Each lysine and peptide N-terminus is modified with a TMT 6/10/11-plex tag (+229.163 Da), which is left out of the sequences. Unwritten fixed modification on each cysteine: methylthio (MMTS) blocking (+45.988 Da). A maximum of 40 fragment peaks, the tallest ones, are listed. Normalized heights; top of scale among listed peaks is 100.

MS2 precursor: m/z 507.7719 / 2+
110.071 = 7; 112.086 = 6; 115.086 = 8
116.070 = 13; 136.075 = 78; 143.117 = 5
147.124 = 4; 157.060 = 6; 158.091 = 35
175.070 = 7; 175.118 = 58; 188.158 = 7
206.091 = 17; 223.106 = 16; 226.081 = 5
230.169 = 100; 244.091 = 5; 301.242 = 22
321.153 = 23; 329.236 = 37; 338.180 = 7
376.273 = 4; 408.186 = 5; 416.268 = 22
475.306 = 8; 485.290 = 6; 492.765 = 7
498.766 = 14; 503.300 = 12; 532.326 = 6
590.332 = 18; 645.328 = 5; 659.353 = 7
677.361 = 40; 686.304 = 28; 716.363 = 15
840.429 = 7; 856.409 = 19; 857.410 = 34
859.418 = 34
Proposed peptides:
* VSSSSYR | secure, 99%
PTMs: only the fixed ones
Chemical formula: C40[13C]4H72N11[15N]O15
Precursor error: -5.1 ppm
Intensity explained: 72%
Bonds covered: 6 of 6
Stretches of unproven order: none
Interpreted peaks: 112.09 Imm-R-NH3 | 136.08 Imm-Y | 157.06 internal-SS-H2O | 158.09 y1-NH3 | 175.07 internal-SS | 175.12 y1 | 230.17 whole tag | 301.24 a1 | 321.15 y2-NH3 | 329.24 b1 | 338.18 y2 | 408.19 y3-NH3 | 416.27 b2 | 475.31 a3 | 485.29 b3-H2O | 498.77 prec-H2O^2 | 503.30 b3 | 590.33 b4 | 659.35 b5-H2O | 677.36 b5 | 686.30 y6 | 840.43 b6

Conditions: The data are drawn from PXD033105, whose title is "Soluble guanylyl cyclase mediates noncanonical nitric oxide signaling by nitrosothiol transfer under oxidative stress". The study's record names Mus musculus and Rattus norvegicus. Enzymatic digestion was performed using trypsin. Source instrument: Q Exactive HF.